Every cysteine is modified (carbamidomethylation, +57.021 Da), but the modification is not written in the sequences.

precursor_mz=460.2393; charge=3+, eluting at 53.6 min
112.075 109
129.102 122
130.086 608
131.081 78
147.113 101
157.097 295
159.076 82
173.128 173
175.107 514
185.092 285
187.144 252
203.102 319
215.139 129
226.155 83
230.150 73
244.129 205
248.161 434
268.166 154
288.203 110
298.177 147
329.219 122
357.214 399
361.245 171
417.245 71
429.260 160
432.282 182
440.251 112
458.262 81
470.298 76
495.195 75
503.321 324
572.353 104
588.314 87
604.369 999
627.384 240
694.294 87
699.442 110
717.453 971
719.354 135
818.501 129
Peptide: SADNHQVPIEIR
Chance of being right: 0.90
Modified residues: none | Calculated mass: 1377.7001 Da | Error: -2.9 ppm | Bond coverage: 4 of 11 | Source protein: Multidrug efflux system ATP-binding protein Rv1218c (Rv1218c, O86311) | Location: 2-13 | Species: Mycobacterium tuberculosis | Measured neutral mass: 1377.696 Da
Peaks accounted for:
m/z 627.38: y5
m/z 288.20: y2
m/z 159.08: b2
m/z 131.08: a2
m/z 417.25: y3

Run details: Sample source (organism): Mycobacterium tuberculosis H37Rv. The peptides come from proteins digested with trypsin. The measurements were made on Orbitrap Eclipse.